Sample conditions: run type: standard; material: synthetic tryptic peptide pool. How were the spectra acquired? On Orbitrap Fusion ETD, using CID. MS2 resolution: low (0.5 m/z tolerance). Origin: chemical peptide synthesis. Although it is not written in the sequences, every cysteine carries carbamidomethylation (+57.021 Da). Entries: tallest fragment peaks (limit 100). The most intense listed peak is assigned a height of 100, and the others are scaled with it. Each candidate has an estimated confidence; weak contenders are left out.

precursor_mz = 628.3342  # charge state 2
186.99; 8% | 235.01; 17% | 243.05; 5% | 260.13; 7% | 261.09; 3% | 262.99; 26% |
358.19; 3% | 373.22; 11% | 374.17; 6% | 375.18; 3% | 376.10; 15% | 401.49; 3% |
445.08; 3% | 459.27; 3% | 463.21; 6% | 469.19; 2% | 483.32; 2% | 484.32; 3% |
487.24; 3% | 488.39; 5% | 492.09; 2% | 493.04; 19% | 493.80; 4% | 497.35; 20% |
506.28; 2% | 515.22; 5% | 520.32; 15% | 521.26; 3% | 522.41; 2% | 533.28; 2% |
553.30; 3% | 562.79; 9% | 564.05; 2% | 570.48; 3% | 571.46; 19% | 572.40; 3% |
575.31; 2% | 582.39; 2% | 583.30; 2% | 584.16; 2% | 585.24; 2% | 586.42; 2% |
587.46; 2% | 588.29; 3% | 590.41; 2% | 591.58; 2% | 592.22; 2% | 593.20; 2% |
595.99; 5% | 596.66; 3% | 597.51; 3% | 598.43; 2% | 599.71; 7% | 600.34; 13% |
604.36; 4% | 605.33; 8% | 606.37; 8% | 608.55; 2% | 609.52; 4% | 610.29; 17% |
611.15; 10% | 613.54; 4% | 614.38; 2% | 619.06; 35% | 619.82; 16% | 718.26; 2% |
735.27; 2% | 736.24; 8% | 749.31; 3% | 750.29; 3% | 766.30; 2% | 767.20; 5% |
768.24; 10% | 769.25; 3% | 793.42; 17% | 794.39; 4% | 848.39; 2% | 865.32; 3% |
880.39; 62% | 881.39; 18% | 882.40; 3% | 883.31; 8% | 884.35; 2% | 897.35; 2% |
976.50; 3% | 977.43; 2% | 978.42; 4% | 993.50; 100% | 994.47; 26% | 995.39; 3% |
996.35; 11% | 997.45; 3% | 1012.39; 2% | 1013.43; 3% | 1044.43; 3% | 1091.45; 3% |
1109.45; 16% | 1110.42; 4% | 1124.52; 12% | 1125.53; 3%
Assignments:
- y2 +LK, 260.13
- y3 +L, 373.22
- y4 +F, 520.32
- y6 +CL, 793.42
- y7 +S, 880.39
- y8 +L, 993.50
- y8²⁺, 497.35
- y9 +M, 1124.52
- y9²⁺, 562.79
- b2 +MM, 262.99
- b3 +L, 376.10
- b4 +S, 463.21
- b6 +CL, 736.24
- b7 +F, 883.31
- b8 +L, 996.35
- b9 +L, 1109.45
- y8-NH3, 976.50
- b4-H2O, 445.08
- b6-H2O, 718.26
- b7-H2O, 865.32
- b8-H2O, 978.42
- b9-H2O, 1091.45
- a2, 235.01
- prec-H2O²⁺, 619.06
- y4 13C, 521.26
- y6 13C, 794.39
- y7 13C, 881.39
- b7 13C, 884.35
- y8-NH3 13C, 977.43
- y8 13C, 994.47
- b8 13C, 997.45
- b9 13C, 1110.42
- y9 13C, 1125.53
Proposed sequence: MMLSCLFLLK - very strong, 99%
Modified residues: only the fixed ones | Calculated monoisotopic mass: 1254.6538 Da | Explained intensity: 62% | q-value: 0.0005 | Observed mass: 1254.654 Da